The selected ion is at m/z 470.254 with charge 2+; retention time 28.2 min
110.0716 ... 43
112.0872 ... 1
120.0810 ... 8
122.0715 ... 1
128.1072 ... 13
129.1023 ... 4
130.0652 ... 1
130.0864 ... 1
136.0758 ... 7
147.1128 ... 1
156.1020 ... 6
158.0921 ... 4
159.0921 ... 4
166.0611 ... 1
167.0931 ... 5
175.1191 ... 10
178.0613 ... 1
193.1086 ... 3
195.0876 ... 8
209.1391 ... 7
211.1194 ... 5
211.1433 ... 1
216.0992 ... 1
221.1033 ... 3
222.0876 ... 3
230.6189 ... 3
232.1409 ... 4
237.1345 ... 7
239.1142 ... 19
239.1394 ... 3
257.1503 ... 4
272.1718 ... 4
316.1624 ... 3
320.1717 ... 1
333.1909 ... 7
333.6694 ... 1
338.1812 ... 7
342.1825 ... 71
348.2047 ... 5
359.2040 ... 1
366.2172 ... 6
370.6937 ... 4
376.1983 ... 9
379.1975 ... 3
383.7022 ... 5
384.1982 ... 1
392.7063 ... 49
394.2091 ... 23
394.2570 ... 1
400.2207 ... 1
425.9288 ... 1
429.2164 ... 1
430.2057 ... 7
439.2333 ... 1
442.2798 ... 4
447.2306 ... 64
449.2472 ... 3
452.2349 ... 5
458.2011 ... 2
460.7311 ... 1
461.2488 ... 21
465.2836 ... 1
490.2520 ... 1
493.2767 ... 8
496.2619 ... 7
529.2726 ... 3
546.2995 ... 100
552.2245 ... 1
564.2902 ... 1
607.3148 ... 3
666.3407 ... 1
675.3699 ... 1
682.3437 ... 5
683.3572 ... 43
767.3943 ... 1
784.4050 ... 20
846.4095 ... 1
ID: [Acetyl]-LTHVNTGR (confidence 0.99)
Monoisotopic mass: 938.4934 Da | Intensity explained: 84% | Cleavages seen: 7 of 7 | From protein: Stromal cell-derived factor 2 (SDF2, Q99470)
Ion assignments: y5 (546.2995); y6^2 (342.1825); y4 (447.2306); y7^2 (392.7063); y6 (683.3572); immonium H (110.0716); b3 (394.2091); p-H2O^2 (461.2488); y7 (784.4050); TH internal (239.1142); a1 (128.1072); y1 (175.1191); b3-H2O (376.1983); b4 (493.2767); HV-CO internal (209.1391); HV internal (237.1345); y3 (333.1909); y4-NH3 (430.2057); THV internal (338.1812); a3 (366.2172); b1 (156.1020); TH-CO internal (211.1194); y7-H2O^2 (383.7022); y1-NH3 (158.0921); y2 (232.1409); b2 (257.1503); y5-NH3 (529.2726); b5 (607.3148); TH-H2O internal (221.1033); b2-H2O (239.1394); y3-NH3 (316.1624); THV-H2O internal (320.1717); y6-NH3^2 (333.6694); immonium R-NH3 (112.0872); NT internal (216.0992); y4-H2O (429.2164); a4 (465.2836)

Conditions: Sample: Homo sapiens. The peptides come from proteins digested with trypsin. Fragment ions were generated by HCD.